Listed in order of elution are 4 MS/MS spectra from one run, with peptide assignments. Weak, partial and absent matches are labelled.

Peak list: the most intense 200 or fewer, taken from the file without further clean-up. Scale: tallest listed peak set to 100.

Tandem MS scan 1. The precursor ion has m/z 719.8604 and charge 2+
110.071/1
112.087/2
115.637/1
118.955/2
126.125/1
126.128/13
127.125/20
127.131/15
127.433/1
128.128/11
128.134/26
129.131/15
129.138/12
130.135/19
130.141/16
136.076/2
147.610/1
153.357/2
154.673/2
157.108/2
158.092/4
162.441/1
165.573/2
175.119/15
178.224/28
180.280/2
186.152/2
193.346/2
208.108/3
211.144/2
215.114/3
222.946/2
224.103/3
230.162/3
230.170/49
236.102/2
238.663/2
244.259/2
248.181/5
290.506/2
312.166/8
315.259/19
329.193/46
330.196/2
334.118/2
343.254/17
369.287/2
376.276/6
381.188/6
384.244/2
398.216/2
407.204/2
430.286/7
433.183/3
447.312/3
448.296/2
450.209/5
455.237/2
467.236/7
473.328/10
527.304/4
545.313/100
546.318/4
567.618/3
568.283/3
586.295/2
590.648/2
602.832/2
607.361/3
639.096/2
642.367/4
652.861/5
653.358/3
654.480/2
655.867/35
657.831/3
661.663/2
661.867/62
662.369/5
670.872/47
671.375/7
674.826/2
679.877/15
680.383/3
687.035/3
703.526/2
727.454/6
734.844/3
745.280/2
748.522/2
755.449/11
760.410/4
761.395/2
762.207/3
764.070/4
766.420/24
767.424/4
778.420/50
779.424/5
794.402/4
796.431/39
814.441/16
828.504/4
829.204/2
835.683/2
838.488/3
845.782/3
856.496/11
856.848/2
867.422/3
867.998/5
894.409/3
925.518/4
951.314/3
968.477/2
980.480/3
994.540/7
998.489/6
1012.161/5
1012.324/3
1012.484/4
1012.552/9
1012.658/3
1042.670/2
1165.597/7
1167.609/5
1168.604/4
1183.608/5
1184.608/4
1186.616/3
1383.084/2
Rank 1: [+229.1629]-ISDPLTSS[+79.9663]PGR (0.90); alternatively [+229.1629]-ISDPLTS[+79.9663]SPGR (0.10)
The doubt is over which residue is modified.
Modifications: a TMT 6/10/11-plex tag on the N-terminus and phosphorylation on S8
Chemical formula: C55[13C]4H101N15[15N]O23P
Organism: Mus musculus
Peak labels (first sequence):
545.31  b3
230.17  tag ion
670.87  precursor-H3PO4²⁺
329.19  y3
796.43  y8-H3PO4
128.13  reporter ion
127.13  reporter ion
315.26  a1
130.14  reporter ion
343.25  b1
130.14  reporter ion
127.13  reporter ion
129.13  reporter ion
175.12  y1
126.13  reporter ion
129.14  reporter ion
128.13  reporter ion
856.50  b6
755.45  b5
1012.55  b8-H3PO4
312.17  y3-NH3
430.29  b2
671.38  precursor-H3PO4²⁺ isotope
998.49  y10-H3PO4
727.45  a5
925.52  b7-H2O
828.50  a6
158.09  y1-NH3
642.37  b4
527.30  b3-H2O
546.32  b3 isotope
894.41  y8
838.49  b6-H2O
215.11  y2-NH3
211.14  internal PL
586.30  y6-H3PO4
157.11  y1-H2O
398.22  y4-H3PO4
330.20  y3 isotope
112.09  imm(R-NH3)
126.13  reporter ion

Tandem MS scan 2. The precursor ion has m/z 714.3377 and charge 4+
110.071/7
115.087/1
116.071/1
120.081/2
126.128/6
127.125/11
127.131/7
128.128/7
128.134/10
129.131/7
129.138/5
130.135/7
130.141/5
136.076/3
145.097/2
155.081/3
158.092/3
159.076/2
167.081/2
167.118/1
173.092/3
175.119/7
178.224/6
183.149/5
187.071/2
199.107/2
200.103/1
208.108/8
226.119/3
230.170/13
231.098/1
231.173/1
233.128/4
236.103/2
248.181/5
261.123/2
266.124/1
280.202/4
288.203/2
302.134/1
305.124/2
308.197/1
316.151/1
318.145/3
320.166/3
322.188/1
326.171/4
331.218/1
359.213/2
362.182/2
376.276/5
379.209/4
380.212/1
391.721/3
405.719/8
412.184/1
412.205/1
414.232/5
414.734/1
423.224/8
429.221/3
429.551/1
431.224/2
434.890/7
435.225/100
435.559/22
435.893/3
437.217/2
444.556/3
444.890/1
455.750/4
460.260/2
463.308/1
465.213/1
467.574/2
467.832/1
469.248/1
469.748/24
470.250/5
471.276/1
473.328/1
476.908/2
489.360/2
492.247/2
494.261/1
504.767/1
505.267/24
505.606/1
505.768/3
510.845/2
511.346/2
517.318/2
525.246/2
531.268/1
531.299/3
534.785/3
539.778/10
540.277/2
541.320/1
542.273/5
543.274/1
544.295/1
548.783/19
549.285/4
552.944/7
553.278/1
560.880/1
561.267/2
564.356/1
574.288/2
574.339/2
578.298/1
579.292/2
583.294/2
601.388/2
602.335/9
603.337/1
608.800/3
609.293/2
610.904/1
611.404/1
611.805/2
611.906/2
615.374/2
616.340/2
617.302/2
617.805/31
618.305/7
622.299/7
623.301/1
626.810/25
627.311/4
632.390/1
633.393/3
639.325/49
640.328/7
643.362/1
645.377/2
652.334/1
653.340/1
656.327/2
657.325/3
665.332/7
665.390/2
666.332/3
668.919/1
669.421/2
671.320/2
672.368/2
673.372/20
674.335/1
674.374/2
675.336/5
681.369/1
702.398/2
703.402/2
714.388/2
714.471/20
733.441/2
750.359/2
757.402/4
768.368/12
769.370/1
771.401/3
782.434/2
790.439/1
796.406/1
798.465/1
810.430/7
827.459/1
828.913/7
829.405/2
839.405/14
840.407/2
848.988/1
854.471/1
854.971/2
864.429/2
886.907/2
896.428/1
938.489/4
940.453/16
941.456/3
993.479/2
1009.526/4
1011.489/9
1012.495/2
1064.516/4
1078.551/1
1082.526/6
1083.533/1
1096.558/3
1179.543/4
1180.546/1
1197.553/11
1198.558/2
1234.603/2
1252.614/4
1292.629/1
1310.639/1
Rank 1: [+229.1629]-ETAAAHQASS[+79.9663]SPPIDAATAEPYGFR (0.60); alternatively [+229.1629]-ETAAAHQASSS[+79.9663]PPIDAATAEPYGFR (0.30); alternatively [+229.1629]-ETAAAHQAS[+79.9663]SSPPIDAATAEPYGFR (0.05)
The doubt is over which residue is modified.
Organism: Mus musculus
Peak labels (first sequence):
639.33  y5
626.81  b11-H3PO4²⁺
469.75  b7²⁺
505.27  b8²⁺
673.37  b5
548.78  b9²⁺
940.45  y8
839.41  y7
230.17  tag ion
768.37  y6
127.13  reporter ion
1197.55  y11
128.13  reporter ion
539.78  b9-H2O²⁺
1011.49  y9
602.34  b4
423.22  internal PPID
405.72  b6²⁺
622.30  y5-NH3
640.33  y5 isotope
110.07  imm(H)
810.43  b6
175.12  y1
128.13  reporter ion
129.13  reporter ion
127.13  reporter ion
130.14  reporter ion
126.13  reporter ion
1082.53  y10
542.27  y4
130.14  reporter ion
675.34  b12-H3PO4²⁺
129.14  reporter ion
470.25  b7²⁺ isotope
1252.61  b11-H3PO4
1009.53  b8
1179.54  y11-H2O
1064.52  y10-H2O
627.31  b11-H3PO4²⁺ isotope
326.17  internal PID
379.21  y3
233.13  internal PY-CO
938.49  b7
549.29  b9²⁺ isotope
941.46  y8 isotope
173.09  internal TA
318.15  internal PYG
531.30  b3
136.08  imm(Y)
158.09  y1-NH3
155.08  internal TA-H2O
320.17  y5²⁺
505.77  b8²⁺ isotope
1096.56  b9
145.10  internal TA-CO
993.48  y9-H2O
750.36  y6-H2O
840.41  y7 isotope
159.08  internal AS
574.34  a4
362.18  y3-NH3
120.08  imm(F)
261.12  internal PY
1198.56  y11 isotope
187.07  internal DA
782.43  a6
460.26  b2
886.91  b15²⁺
583.29  b10-H3PO4²⁺
1012.50  y9 isotope
540.28  b9-H2O²⁺ isotope
645.38  a5
525.25  y4-NH3
674.37  b5 isotope
359.21  b1
494.26  internal PPIDA
231.17  tag ion isotope
769.37  y6 isotope
465.21  internal PYGF
603.34  b4 isotope
623.30  y5-NH3 isotope
302.13  internal TAE
266.12  internal HQ
1078.55  b9-H2O
322.19  y2
1310.64  y12
380.21  y3 isotope
331.22  a1
1180.55  y11-H2O isotope
200.10  internal QA
543.27  y4 isotope
308.20  internal PPI
1292.63  y12-H2O
1083.53  y10 isotope

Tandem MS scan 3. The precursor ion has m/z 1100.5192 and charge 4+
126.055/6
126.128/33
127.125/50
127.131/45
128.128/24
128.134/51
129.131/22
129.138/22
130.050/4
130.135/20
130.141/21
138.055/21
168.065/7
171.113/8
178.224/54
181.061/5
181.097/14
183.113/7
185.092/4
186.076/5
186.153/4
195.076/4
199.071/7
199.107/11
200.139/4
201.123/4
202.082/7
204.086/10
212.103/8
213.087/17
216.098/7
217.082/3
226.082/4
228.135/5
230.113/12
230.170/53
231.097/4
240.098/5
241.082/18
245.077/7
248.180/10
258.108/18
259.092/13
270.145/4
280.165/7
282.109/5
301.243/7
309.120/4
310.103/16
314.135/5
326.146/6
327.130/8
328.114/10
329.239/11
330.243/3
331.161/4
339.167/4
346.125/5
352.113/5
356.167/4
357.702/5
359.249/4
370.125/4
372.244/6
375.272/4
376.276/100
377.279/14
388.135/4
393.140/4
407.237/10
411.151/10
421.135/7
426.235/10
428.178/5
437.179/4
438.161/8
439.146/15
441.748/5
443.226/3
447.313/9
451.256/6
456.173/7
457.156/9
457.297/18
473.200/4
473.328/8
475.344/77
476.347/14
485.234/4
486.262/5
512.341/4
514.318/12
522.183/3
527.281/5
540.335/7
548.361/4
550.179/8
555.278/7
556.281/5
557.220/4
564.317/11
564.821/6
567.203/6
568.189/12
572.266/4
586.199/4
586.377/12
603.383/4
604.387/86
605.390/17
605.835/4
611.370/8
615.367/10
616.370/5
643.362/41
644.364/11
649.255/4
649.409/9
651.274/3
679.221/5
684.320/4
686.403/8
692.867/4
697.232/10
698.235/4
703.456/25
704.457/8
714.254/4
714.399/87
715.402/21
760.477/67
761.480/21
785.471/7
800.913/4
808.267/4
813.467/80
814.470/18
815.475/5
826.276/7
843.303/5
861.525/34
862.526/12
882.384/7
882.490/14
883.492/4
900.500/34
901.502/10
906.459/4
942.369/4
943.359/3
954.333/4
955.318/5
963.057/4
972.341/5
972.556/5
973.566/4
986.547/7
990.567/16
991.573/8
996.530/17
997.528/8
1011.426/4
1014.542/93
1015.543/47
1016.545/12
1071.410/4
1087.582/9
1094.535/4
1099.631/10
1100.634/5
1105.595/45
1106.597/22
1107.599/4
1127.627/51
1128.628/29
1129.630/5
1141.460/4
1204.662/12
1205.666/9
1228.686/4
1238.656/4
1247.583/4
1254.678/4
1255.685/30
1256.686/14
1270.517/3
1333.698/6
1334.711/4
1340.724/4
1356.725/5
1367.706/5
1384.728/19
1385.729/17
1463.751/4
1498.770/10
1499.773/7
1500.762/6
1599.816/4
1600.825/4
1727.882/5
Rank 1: [+229.1629]-VQGEAVSNIQENTQT[+79.9663]PTVQEESEEEEVDETGVEVK[+229.1629] (0.50); alternatively [+229.1629]-VQGEAVSNIQENTQTPTVQEES[+79.9663]EEEEVDETGVEVK[+229.1629] (0.25); alternatively [+229.1629]-VQGEAVSNIQENTQTPT[+79.9663]VQEESEEEEVDETGVEVK[+229.1629] (0.15); alternatively [+229.1629]-VQGEAVSNIQENT[+79.9663]QTPTVQEESEEEEVDETGVEVK[+229.1629] (0.05)
The doubt is over which residue is modified.
Organism: Mus musculus
Peak labels (first sequence):
376.28  y1
1014.54  b8
714.40  b5
604.39  y3
813.47  b6
475.34  y2
760.48  y5
230.17  tag ion
128.13  reporter ion
1127.63  b9
127.13  reporter ion
1015.54  b8 isotope
127.13  reporter ion
1105.60  y8
643.36  b4
900.50  b7
861.53  y6
126.13  reporter ion
1255.69  b10
1128.63  b9 isotope
703.46  y4
128.13  reporter ion
129.14  reporter ion
129.13  reporter ion
1106.60  y8 isotope
761.48  y5 isotope
715.40  b5 isotope
130.14  reporter ion
130.14  reporter ion
1384.73  b11
241.08  internal EE-H2O
814.47  b6 isotope
457.30  b2
258.11  internal QE
213.09  internal ET-H2O
605.39  y3 isotope
996.53  b8-H2O
1385.73  b11 isotope
990.57  y7
377.28  y1 isotope
476.35  y2 isotope
1256.69  b10 isotope
882.49  b7-H2O
181.10  internal PT-H2O
259.09  internal EE
514.32  b3
862.53  y6 isotope
230.11  internal TQ
1204.66  y9
1016.55  b8 2nd isotope
586.38  y3-H2O
329.24  b1
644.36  b4 isotope
199.11  internal PT
1498.77  b12
1099.63  a9
901.50  b7 isotope
328.11  internal EES-H2O
426.24  internal PTVQ
615.37  a4
1087.58  y8-H2O
1205.67  y9 isotope
991.57  y7 isotope
997.53  b8-H2O isotope
212.10  internal TQ-H2O
171.11  internal AV
686.40  a5
704.46  y4 isotope
1499.77  b12 isotope
245.08  internal DE
785.47  a6
216.10  internal NT
202.08  internal SN
986.55  a8
199.07  internal ES-H2O
555.28  internal PTVQE
183.11  internal TV-H2O
301.24  a1
1333.70  y10
1367.71  b11-NH3
346.13  internal EES
240.10  internal QE-H2O
815.48  b6 2nd isotope
1356.73  a11
1727.88  b14
616.37  a4 isotope
228.14  internal NI
1129.63  b9 2nd isotope
972.56  y7-H2O
1100.63  a9 isotope
556.28  internal PTVQE isotope
1599.82  b13
684.32  internal PTVQEE
201.12  internal TV
883.49  b7-H2O isotope
359.25  y1-NH3
370.13  internal EEE-H2O
1107.60  y8 2nd isotope
1238.66  b10-NH3
473.20  internal QENT
485.23  internal NIQE
200.14  internal NI-CO
973.57  y7-H2O isotope
388.14  internal EEE
1334.71  y10 isotope
231.10  internal ET
1600.83  b13 isotope
443.23  internal SNIQ
330.24  b1 isotope
217.08  internal ES

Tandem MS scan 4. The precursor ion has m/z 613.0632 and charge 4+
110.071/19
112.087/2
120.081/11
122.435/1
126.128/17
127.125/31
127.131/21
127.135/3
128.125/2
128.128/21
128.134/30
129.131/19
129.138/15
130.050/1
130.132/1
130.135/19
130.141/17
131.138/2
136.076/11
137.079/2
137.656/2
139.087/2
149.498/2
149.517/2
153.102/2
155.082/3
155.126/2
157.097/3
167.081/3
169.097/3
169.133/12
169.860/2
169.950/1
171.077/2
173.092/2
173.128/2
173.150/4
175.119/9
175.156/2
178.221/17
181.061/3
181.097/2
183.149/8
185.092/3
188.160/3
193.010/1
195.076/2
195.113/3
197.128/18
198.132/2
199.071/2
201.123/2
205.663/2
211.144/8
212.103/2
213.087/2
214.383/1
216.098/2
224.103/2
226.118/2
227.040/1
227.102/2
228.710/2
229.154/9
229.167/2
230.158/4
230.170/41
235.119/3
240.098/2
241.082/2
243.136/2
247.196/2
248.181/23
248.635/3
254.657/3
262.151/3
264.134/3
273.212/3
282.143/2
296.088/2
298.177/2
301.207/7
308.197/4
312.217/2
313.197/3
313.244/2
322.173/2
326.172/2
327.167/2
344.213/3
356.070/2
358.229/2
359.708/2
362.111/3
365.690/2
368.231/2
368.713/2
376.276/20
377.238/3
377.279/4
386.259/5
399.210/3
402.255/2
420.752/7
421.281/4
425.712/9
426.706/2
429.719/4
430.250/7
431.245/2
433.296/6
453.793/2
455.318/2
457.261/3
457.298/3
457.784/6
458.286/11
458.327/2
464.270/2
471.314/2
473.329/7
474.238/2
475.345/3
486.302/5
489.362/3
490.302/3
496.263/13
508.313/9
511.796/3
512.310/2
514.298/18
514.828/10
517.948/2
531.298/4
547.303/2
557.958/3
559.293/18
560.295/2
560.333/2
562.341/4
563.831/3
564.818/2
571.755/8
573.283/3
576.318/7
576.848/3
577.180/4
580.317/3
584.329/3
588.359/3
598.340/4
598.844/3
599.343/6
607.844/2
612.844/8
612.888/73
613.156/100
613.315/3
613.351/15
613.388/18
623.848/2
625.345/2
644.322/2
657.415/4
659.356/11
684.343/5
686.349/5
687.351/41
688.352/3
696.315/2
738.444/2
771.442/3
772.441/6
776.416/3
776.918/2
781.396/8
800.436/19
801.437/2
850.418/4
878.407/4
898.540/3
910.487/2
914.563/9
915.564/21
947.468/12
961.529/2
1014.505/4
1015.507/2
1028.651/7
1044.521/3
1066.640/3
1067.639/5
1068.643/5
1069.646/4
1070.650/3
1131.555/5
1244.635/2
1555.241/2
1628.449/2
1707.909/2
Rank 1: [+229.1629]-AEEQLPPLLSPPS[+79.9663]PSTPHSR (0.99)
Modifications: a TMT 6/10/11-plex tag on the N-terminus and phosphorylation on S13
Chemical formula: C102[13C]4H171N27[15N]O36P
Peak labels:
687.35  b4
230.17  tag ion
127.13  reporter ion
128.13  reporter ion
127.13  reporter ion
128.13  reporter ion
110.07  imm(H)
130.14  reporter ion
800.44  b5
129.13  reporter ion
559.29  b3
126.13  reporter ion
130.14  reporter ion
129.14  reporter ion
496.26  y4
947.47  y9-H3PO4
659.36  a4
175.12  y1
425.71  y8-H3PO4²⁺
508.31  internal PPLLS
781.40  y7
571.76  y10²⁺
430.25  b2
301.21  b1
772.44  a5
684.34  y6
1131.56  y11-H3PO4
850.42  y8-H3PO4
308.20  internal LPP
531.30  a3
421.28  internal LPPL
273.21  a1
248.64  y4²⁺
776.42  y15-H3PO4²⁺
264.13  internal SPP-H2O
1044.52  y10-H3PO4
688.35  b4 isotope
127.14  reporter ion
399.21  y3
362.11  internal PPS[+79.9663]
262.15  y2
474.24  y9-H3PO4²⁺
776.92  y15-H3PO4²⁺ isotope
1244.64  y12-H3PO4
402.26  a2
801.44  b5 isotope
112.09  imm(R-NH3)
298.18  internal LSP
128.13  reporter ion
560.30  b3 isotope
282.14  internal SPP
131.14  reporter ion
130.13  reporter ion

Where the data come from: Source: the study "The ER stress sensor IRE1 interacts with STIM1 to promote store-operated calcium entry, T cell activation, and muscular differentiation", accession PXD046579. Origin (species): Mus musculus. Phosphoproteomic comparison of IRE1 knockout mouse embryonic fibroblasts with knockout cells re-expressing HA-tagged IRE1, grown in 25 mM glucose medium. Biological replicates of both genotypes were TMT-labelled, pooled and analysed in a single multiplexed run after phosphopeptide enrichment. Sample conditions: strain: mouse embryonic fibroblasts; material: cells; medium: 25 mM glucose medium; extract: Fe-NTA phosphopeptide enrichment; mixed genotypes: IRE1 knockout and IRE1 knockout with IRE1-HA re-expression. enzyme=trypsin. These are HCD spectra acquired on Orbitrap Fusion Lumos.